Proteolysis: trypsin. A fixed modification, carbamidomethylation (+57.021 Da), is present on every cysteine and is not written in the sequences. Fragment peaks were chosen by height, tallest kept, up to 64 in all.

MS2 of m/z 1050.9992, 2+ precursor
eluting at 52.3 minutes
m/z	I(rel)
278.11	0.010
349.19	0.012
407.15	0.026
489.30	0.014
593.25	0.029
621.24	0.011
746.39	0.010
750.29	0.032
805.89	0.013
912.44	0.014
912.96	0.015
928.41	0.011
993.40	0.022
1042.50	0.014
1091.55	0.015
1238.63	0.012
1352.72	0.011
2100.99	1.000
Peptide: NYVDEEIFATDDTVDKVK
Match confidence: good, 90%
Modified residues: none; Chemical formula: C92H141N21O35; Calculated monoisotopic mass: 2099.9899 Da; Intensity explained: 13%; Cleavages seen: 7 of 17; Neutral mass: 2099.984 Da; Stretches of unproven order: N1-Y2, V3-E5, A9-V14, D15-K16, V17-K18
Labelled peaks: 278.11 b2; 489.30 y4; 593.25 a5; 621.24 b5; 750.29 b6; 912.44 y16^2; 928.41 b16^2; 993.40 b8-NH3; 1091.55 y10; 1238.63 y11